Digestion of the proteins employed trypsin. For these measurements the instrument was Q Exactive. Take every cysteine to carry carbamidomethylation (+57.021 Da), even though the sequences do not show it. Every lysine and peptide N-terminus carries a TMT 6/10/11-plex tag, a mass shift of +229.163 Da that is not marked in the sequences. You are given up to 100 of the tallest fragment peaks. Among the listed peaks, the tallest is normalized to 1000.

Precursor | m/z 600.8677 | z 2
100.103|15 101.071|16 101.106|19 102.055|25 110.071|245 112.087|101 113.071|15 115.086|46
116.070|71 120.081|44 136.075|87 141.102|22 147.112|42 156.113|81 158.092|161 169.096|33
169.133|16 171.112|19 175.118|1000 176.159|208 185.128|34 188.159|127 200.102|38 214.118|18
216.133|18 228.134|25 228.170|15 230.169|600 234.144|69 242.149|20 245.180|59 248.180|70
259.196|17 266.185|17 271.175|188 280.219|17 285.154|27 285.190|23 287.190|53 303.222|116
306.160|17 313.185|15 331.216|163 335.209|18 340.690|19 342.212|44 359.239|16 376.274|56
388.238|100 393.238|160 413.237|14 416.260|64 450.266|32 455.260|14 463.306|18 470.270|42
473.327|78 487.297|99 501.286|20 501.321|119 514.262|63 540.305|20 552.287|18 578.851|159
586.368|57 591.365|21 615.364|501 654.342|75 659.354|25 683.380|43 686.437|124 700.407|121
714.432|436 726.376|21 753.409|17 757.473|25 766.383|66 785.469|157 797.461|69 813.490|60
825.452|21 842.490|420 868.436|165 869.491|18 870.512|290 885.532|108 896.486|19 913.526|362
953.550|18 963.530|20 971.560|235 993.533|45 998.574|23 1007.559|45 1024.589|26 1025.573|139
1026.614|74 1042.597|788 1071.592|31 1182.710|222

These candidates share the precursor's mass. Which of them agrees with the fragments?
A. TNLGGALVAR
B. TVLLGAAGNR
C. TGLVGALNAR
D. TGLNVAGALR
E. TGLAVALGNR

TGLNVAGALR, listed as D.

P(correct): 0.99
Assignments: immonium R-NH3 = 112.09, y1-NH3 = 158.09, int(GL) = 171.11, y1 = 175.12, int(AL) = 185.13, int(AGA) = 200.10, int(NV) = 214.12, int(LN) = 228.13, cleaved tag = 230.17, int(GAL) = 242.15, y2-NH3 = 271.18, int(GLN) = 285.15, a1 = 303.22, int(AGAL) = 313.19, b1 = 331.22, y3-NH3 = 342.21, y3 = 359.24, b2 = 388.24, y4 = 416.26, y5-NH3 = 470.27, a3 = 473.33, y5 = 487.30, b3 = 501.32, y6 = 586.37, b4 = 615.36, y7-NH3 = 683.38, a5 = 686.44, y7 = 700.41, b5 = 714.43, a6 = 757.47, b6 = 785.47, y8 = 813.49, b7 = 842.49, y9 = 870.51, a8 = 885.53, b8 = 913.53, b9 = 1026.61